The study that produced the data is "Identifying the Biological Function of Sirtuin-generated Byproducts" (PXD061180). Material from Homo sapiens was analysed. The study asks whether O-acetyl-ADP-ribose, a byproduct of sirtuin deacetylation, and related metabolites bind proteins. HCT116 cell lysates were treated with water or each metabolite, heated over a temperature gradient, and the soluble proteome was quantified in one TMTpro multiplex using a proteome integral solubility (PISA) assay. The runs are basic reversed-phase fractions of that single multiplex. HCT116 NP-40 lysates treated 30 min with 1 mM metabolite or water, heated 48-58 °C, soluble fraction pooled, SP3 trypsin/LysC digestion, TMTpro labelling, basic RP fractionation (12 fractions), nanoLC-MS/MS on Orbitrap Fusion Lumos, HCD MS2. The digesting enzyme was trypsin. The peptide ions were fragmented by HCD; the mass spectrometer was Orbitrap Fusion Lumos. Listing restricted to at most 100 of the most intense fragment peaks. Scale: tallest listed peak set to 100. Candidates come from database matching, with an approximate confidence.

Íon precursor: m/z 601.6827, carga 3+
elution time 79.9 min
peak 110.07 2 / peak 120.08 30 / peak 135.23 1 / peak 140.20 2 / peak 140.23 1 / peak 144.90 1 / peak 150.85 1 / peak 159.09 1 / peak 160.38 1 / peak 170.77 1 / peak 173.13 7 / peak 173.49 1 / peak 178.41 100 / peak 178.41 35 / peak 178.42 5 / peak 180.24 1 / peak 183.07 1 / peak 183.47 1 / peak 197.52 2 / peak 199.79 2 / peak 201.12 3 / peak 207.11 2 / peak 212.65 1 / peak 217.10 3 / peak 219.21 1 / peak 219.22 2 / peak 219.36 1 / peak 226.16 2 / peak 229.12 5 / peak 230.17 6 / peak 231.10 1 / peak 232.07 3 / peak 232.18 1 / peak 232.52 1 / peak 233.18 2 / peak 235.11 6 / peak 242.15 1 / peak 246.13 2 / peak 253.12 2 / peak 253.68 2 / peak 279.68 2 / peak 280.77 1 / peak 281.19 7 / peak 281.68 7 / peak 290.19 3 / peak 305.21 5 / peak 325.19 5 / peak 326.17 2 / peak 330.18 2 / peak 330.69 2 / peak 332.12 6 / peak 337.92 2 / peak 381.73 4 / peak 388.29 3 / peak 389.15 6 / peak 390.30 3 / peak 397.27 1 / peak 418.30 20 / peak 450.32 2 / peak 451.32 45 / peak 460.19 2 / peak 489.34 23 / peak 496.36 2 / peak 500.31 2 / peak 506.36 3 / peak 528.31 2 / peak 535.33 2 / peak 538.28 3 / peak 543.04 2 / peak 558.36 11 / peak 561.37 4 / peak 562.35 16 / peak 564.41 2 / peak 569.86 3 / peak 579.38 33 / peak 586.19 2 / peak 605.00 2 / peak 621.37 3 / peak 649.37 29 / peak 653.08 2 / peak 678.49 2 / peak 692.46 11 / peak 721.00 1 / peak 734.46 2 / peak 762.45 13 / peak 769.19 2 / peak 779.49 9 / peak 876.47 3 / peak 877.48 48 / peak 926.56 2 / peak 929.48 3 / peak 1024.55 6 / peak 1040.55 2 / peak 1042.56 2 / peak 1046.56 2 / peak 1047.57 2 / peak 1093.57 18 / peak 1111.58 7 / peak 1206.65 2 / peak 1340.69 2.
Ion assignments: 451.32 = y1, 226.16 = y1(2+), 579.38 = y2, 290.19 = y2(2+), 692.46 = y3, 779.49 = y4, 926.56 = y5, 418.30 = b1, 489.34 = b2, 649.37 = b3, 762.45 = b4, 877.48 = b5, 1024.55 = b6, 1111.58 = b7, 561.37 = y2-H2O, 562.35 = y2-NH3, 281.68 = y2-NH3(2+), 1093.57 = b7-H2O, 1206.65 = b8-H2O, 390.30 = a1, 621.37 = a3, 734.46 = a4, 173.13 = int(SL-CO), 201.12 = int(SL), 207.11 = int(FS-CO), 217.10 = int(FS-H2O), 229.12 = int(LD), 232.07 = int(AC(cam)), 235.11 = int(FS), 242.15 = int(LQ), 389.15 = int(C(cam)LD), 460.19 = int(AC(cam)LD), 120.08 = F immonium, 305.21 = tag ion
Best candidate: (tmtpro)-IAC(cam)LDFSLQK(tmtpro)
Confidence in the match: 99%
Formula: C69[13C]14H137N15[15N]4O22S | Calculated mass: 1802.0257 Da | Precursor error: +0.3 ppm | Explained intensity: 58% | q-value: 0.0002 | Measured neutral mass: 1802.026 Da | Order not shown by the fragments: none